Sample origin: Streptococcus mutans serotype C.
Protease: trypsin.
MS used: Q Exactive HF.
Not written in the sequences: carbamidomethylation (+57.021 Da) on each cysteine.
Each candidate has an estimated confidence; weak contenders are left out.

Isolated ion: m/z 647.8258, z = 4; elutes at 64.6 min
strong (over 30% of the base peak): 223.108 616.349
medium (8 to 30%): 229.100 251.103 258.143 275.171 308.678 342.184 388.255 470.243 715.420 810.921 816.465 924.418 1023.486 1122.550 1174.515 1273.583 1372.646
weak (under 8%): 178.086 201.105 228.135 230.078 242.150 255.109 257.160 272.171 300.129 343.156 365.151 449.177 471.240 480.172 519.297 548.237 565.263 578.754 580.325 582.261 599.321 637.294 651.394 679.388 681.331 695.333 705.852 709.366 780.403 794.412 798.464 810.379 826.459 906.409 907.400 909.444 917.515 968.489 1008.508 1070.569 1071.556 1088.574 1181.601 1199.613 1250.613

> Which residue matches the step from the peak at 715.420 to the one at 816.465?
Spacing 101.045 -> threonine (T), residue mass 101.048.

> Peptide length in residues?
A total of 24 residues.

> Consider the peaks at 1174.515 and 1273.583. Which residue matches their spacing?
Peak-to-peak difference 99.068; matches valine (V), residue mass 99.068.

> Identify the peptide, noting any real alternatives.
SYNDIAGHSTQVVQGNTTVPMLQK
How sure: very strong
Not ruled out: nothing close

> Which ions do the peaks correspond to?
internal PM-CO 201.105; a2 223.108; internal QV 228.135; internal PM 229.100; internal ND 230.078; internal LQ 242.150; b2 251.103; y2-H2O 257.160; y2-NH3 258.143; y2 275.171; internal QGN 300.129; y5++ 308.678; internal PML 342.184; y3 388.255; internal PMLQ 470.243; b4 480.172; y4 519.297; b11-H2O++ 578.754; y5-NH3 599.321; y5 616.349; b12++ 637.294; y6 715.420; y7 816.465; y8 917.515; y10-H2O 1070.569; y10-NH3 1071.556; y10 1088.574; b11 1174.515; y11-NH3 1199.613; b12 1273.583; b13 1372.646

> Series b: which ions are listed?
b2, b4, b11, b12 and b13.

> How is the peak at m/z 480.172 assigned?
m/z 480.172 is assigned as b4, that is, the first 4 residues (SYND), charge 1+.

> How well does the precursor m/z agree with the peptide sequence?
Theoretical m/z = 647.8248, thus error = +1.6 ppm.

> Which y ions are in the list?
y2, y3, y4, y5, y6, y7, y8 and y10.